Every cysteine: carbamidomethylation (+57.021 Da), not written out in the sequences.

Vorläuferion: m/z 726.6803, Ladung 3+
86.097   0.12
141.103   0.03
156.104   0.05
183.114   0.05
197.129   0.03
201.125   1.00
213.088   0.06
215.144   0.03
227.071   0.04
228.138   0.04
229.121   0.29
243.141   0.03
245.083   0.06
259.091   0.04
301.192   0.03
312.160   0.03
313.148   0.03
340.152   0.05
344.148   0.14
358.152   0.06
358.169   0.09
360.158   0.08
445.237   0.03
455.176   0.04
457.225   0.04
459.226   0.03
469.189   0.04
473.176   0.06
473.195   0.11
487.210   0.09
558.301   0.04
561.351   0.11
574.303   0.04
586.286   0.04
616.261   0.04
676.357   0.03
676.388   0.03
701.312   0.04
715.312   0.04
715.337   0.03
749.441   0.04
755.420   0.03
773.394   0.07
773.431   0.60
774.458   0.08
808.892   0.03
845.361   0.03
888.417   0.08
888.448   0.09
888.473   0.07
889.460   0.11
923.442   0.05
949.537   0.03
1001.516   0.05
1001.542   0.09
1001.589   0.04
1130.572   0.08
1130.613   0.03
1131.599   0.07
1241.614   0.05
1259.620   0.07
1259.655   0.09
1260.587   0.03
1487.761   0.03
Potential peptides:
  AQAVSEEEEEEEGKSSSPKK	0.60
  ITVSKDQSSCTTARGHTPMT	0.15
Marked peaks, assuming the first: 243.141: a3 | 586.286: b6 | 715.337: b7

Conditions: The sample comes from Homo sapiens. For digestion, trypsin was used. The instrument was TripleTOF 5600.